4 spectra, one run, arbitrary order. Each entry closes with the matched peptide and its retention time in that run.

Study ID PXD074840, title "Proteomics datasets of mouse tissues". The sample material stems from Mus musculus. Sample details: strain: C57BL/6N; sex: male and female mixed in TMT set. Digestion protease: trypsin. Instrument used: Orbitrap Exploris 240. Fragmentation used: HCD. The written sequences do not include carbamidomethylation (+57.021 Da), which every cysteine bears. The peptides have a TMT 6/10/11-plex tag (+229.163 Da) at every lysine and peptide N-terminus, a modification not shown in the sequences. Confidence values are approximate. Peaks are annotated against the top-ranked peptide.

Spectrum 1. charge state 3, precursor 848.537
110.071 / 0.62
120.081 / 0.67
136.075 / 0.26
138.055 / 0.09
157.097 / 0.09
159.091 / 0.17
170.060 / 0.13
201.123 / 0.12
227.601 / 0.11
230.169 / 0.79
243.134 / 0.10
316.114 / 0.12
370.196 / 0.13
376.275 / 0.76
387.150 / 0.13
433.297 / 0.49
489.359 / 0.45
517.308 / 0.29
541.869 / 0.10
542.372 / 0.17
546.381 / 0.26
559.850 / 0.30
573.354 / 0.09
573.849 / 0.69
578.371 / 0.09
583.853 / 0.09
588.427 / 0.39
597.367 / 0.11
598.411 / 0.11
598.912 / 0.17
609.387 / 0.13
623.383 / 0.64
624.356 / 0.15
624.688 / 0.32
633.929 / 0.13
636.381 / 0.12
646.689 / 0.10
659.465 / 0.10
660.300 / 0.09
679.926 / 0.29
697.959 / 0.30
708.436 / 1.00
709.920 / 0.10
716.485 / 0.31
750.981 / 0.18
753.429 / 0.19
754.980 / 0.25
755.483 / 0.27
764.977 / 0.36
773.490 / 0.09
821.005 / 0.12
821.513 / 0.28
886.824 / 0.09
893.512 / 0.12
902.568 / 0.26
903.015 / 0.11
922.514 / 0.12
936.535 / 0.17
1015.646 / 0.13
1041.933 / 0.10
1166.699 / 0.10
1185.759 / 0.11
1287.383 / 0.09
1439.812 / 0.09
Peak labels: 376.275 (y(1)+ +K), 489.359 (y(2)+ +I), 588.427 (y(3)+ +V), 716.485 (y(4)+ +Q), 902.568 (y(5)+ +W), 1015.646 (y(6)+ +L), 1185.759 (y(8)+ +GL), 773.490 (b(3)+ +EGK), 517.308 (b(5)++ +PY), 573.849 (b(6)++ +L), 623.383 (b(7)++ +V), 679.926 (b(8)++ +L), 708.436 (b(9)++ +G), 764.977 (b(10)++ +L), 821.513 (b(11)++ +L), 755.483 (b(3)-H2O+), 136.075 (Y immonium), 159.091 (W immonium), 230.169 (intact tag)
Proposed sequence: EGKPYLVLGLLWQVIK - 0.99
Recorded at 95.0 min

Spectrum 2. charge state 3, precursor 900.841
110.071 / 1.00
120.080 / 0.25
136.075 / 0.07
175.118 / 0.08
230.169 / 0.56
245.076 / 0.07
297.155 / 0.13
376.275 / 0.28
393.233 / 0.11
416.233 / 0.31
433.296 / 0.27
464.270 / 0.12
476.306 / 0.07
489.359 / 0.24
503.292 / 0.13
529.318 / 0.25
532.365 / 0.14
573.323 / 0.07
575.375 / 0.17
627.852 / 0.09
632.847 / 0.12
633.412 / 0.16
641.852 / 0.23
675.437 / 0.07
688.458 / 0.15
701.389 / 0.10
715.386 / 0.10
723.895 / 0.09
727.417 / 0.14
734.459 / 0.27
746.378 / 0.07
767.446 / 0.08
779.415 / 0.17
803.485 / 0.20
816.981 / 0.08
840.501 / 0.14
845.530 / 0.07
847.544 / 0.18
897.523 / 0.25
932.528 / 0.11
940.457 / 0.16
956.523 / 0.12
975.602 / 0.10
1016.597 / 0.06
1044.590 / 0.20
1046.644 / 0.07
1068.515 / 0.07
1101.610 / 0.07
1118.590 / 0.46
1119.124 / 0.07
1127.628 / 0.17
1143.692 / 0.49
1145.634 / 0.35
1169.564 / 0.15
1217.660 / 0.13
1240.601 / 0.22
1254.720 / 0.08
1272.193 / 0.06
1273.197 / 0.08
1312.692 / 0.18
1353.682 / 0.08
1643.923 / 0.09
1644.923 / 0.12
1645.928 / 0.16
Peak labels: 376.275 (y(1)+ +K), 433.296 (y(2)+ +G), 532.365 (y(3)+ +V), 633.412 (y(4)+ +T), 734.459 (y(5)+ +T), 847.544 (y(6)+ +L), 975.602 (y(7)+ +Q), 1046.644 (y(8)+ +A), 1143.692 (y(9)+ +P), 416.233 (b(2)+ +AD), 529.318 (b(3)+ +L), 727.417 (b(5)+ +PT), 840.501 (b(6)+ +L), 897.523 (b(7)+ +G), 1044.590 (b(8)+ +F), 1145.634 (b(9)+ +T), 641.852 (b(10)++ +H), 715.386 (b(11)++ +F), 779.415 (b(12)++ +Q), 1254.720 (y(10)-NH3+), 1127.628 (b(9)-H2O+), 632.847 (b(10)-H2O++), 1016.597 (a(8)+), 297.155 (int(QPA)), 110.071 (H immonium), 120.080 (F immonium), 230.169 (intact tag)
Proposed sequence: ADLPTLGFTHFQPAQLTTVGK - 0.99
Recorded at 66.8 min

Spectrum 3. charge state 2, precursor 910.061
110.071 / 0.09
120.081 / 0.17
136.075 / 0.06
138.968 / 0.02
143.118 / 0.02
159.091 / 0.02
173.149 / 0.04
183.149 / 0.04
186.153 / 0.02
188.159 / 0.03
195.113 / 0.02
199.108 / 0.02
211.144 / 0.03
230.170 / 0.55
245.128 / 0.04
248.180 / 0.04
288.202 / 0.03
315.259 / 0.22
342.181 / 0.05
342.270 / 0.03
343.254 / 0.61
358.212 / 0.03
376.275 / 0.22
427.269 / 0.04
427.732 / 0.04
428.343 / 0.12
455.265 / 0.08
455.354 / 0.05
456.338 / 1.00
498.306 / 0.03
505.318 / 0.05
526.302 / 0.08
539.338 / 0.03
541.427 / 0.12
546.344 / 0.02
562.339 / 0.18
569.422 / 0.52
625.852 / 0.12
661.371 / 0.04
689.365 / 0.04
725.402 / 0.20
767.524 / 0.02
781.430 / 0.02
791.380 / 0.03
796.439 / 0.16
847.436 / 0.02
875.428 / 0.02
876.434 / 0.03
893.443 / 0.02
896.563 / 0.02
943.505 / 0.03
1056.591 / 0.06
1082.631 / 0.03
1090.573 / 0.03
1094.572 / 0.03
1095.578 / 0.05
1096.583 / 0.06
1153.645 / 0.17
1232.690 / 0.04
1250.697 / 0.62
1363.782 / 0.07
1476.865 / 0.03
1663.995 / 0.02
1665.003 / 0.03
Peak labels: 376.275 (y(1)+ +K), 505.318 (y(2)+ +E), 562.339 (y(3)+ +G), 725.402 (y(4)+ +Y), 796.439 (y(5)+ +A), 455.265 (y(6)++ +L), 1056.591 (y(7)+ +F), 1153.645 (y(8)+ +P), 1250.697 (y(9)+ +P), 625.852 (y(9)++), 1363.782 (y(10)+ +I), 1476.865 (y(11)+ +I), 343.254 (b(1)+ +I), 456.338 (b(2)+ +I), 569.422 (b(3)+ +I), 1232.690 (y(9)-H2O+), 315.259 (a(1)+), 428.343 (a(2)+), 541.427 (a(3)+), 183.149 (int(IP-CO)), 195.113 (int(PP)), 211.144 (int(IP)), 245.128 (int(PF)), 342.181 (int(PPF)), 358.212 (int(PFL)), 526.302 (int(PPFLA)), 689.365 (int(PPFLAY)), 120.081 (F immonium), 136.075 (Y immonium), 230.170 (intact tag)
Proposed sequence: IIIPPFLAYGEK - 0.99
Recorded at 79.9 min

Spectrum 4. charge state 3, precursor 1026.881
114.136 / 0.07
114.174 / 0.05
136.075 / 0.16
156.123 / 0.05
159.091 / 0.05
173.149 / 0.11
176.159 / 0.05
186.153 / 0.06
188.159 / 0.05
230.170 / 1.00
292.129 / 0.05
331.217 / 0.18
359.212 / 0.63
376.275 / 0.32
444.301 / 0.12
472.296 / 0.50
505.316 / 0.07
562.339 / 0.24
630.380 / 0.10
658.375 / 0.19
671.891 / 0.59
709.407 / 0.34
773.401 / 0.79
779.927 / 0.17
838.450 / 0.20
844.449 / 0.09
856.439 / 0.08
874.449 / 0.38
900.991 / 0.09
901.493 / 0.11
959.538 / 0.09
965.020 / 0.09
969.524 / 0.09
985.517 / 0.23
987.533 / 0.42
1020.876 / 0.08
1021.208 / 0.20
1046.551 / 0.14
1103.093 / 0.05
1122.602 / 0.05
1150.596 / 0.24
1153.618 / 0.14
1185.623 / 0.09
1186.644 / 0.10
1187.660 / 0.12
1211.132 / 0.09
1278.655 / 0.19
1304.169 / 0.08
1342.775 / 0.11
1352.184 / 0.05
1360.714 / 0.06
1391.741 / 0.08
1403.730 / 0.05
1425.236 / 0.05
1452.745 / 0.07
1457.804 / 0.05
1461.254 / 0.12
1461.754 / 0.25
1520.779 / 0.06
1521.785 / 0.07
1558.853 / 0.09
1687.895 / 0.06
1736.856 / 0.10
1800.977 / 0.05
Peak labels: 376.275 (y(1)+ +K), 505.316 (y(2)+ +E), 562.339 (y(3)+ +G), 709.407 (y(4)+ +F), 838.450 (y(5)+ +E), 985.517 (y(6)+ +F), 1342.775 (y(7)+ +K), 671.891 (y(7)++), 1457.804 (y(8)+ +D), 1558.853 (y(9)+ +T), 779.927 (y(9)++), 1687.895 (y(10)+ +E), 844.449 (y(10)++), 1800.977 (y(11)+ +L), 900.991 (y(11)++), 965.020 (y(12)++ +Q), 1046.551 (y(13)++ +Y), 1103.093 (y(14)++ +L), 1153.618 (y(15)++ +T), 1211.132 (y(16)++ +D), 1304.169 (y(17)++ +W), 1360.714 (y(18)++ +L), 359.212 (b(1)+ +E), 472.296 (b(2)+ +L), 658.375 (b(3)+ +W), 773.401 (b(4)+ +D), 874.449 (b(5)+ +T), 987.533 (b(6)+ +L), 1150.596 (b(7)+ +Y), 1278.655 (b(8)+ +Q), 1391.741 (b(9)+ +L), 1520.779 (b(10)+ +E), 1736.856 (b(12)+ +TD), 1185.623 (b(15)++ +KFE), 1352.184 (b(18)++ +FGE), 856.439 (b(5)-H2O+), 969.524 (b(6)-H2O+), 331.217 (a(1)+), 444.301 (a(2)+), 630.380 (a(3)+), 959.538 (a(6)+), 1122.602 (a(7)+), 1020.876 (precursor-H2O+++), 1021.208 (precursor-NH3+++), 292.129 (int(YQ)), 136.075 (Y immonium), 159.091 (W immonium), 230.170 (intact tag), 901.493 (y(11)++ 13C), 1521.785 (b(10)+ 13C)
Proposed sequence: ELWDTLYQLETDKFEFGEK - 0.99
Recorded at 86.5 min